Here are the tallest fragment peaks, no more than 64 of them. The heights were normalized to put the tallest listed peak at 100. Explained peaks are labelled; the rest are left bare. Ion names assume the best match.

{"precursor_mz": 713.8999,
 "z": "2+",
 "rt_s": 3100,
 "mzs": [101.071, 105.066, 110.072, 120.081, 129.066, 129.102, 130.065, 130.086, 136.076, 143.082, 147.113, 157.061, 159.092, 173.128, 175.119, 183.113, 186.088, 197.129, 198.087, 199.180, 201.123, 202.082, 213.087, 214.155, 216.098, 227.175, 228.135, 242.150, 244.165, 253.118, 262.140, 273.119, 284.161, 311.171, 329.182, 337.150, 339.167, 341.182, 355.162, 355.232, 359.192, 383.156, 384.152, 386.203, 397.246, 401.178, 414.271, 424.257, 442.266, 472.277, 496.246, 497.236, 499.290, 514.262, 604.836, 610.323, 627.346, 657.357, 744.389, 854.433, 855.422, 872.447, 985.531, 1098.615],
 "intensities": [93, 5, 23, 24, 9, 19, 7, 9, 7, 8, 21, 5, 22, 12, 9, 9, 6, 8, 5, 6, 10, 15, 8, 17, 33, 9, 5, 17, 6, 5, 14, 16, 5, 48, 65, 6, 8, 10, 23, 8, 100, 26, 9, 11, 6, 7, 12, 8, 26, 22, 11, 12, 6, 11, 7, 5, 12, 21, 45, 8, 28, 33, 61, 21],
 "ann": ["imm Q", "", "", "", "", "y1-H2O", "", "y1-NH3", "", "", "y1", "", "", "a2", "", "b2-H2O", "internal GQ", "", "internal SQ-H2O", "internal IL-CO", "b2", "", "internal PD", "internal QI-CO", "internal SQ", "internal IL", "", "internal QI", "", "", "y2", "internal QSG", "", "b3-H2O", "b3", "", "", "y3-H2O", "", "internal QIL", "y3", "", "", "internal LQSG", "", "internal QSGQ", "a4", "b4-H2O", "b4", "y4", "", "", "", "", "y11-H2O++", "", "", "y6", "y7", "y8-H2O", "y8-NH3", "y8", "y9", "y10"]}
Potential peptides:
1. LSQILQSGQLPDK - 99%
Modified residues: none | Mass error: +1.8 ppm | Bond coverage: 10 of 12 | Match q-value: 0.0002 | Protein match: Probable U2 small nuclear ribonucleoprotein A' (U2A, Q9V4Q8)

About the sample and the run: The material is from Drosophila melanogaster. Protein cleavage by trypsin. MS2 spectra: HCD, acquired on Q Exactive.